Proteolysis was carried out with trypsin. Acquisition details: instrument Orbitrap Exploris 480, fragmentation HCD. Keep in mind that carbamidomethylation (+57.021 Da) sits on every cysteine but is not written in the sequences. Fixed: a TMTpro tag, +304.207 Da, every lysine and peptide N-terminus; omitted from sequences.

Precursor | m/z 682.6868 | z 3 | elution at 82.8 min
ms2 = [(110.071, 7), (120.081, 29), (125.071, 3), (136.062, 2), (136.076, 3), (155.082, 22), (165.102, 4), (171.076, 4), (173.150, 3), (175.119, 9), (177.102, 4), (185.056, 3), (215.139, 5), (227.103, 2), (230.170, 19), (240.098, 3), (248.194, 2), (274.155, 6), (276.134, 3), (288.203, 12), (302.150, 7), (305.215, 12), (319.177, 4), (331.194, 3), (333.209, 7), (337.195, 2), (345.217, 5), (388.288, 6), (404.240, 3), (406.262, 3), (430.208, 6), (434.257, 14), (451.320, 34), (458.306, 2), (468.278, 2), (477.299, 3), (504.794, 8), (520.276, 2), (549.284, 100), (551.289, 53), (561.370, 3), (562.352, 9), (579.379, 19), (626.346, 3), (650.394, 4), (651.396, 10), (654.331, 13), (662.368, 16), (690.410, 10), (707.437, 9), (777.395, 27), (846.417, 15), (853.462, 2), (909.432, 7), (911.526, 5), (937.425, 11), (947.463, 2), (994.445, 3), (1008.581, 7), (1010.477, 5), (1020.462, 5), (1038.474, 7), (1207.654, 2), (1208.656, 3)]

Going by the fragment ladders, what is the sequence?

The neutral mass of the precursor (m/z 682.6868, 3+) is 2045.039 Da.

y series, C-terminal end first, starting from the mass of water plus a proton (19.018):
y1 451.320: +432.302 = K(+304.21)
y2 579.379: +128.059 = Q
y3 707.437: +128.058 = Q
y5 911.526: +204.089 = tentatively F + G, order unknown
y6 1008.581: +97.055 = P
What remains between the final y ion and the whole peptide (MH+)? 1037.46 = residues not identified by this step

b fragments, read from the N-terminus, starting with one proton (1.007):
b1 434.257: +433.250 = E with the terminal +304.21
b2 549.284: +115.027 = D
b3 662.368: +113.084 = L/I
b4 777.395: +115.027 = D
b5 937.425: +160.030 = C(+57.02)
b6 1038.474: +101.049 = T

Together the steps give EDLDCTP[204.089 Da]QQK, with each open stretch written as its mass. L stands for leucine or isoleucine, which have the same mass.

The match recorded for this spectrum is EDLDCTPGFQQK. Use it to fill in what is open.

- GF: calculated 204.090, observed 204.089
The peptide's calculated mass is 2045.038 Da.

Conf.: 99%
Identified fragments: y1 (451.320), y2 (579.379), y3 (707.437), y5 (911.526), y6 (1008.581), y6++ (504.794), b1 (434.257), b2 (549.284), b3 (662.368), b4 (777.395), b5 (937.425), b6 (1038.474), y2-H2O (561.370), y2-NH3 (562.352), y3-NH3 (690.410), b6-H2O (1020.462), a1 (406.262), a5 (909.432), a6 (1010.477), int. PG (155.082), int. FQ (276.134), int. PGF (302.150), int. PGFQ (430.208), imm. F (120.081), tag ion (305.215)